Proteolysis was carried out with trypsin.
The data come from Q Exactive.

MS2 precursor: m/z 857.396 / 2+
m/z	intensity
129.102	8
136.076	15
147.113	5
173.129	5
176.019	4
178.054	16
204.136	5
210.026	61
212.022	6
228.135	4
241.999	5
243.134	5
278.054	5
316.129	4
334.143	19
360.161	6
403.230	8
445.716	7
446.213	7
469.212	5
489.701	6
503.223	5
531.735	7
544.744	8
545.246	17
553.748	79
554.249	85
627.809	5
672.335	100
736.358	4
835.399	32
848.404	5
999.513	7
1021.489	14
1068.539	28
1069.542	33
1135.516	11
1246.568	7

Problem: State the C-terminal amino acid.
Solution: Lysine, written K.

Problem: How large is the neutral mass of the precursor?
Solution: 1712.777 Da, which is the difference m/z − 1.00728 multiplied by 2.

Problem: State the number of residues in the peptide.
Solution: 15 amino acid residues.

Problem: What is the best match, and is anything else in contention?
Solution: YSTVQNWYPGDAQGK
Assignment confidence: 99%

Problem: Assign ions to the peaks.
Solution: 672.335 is y7; 835.399 is y8; 334.143 is b3-H2O; 136.076 is Imm-Y; 1021.489 is y9; 1135.516 is y10; 403.230 is y4; 129.102 is y1-H2O; 1246.568 is y11-NH3; 204.136 is y2; 147.113 is y1; 848.404 is precursor-H2O++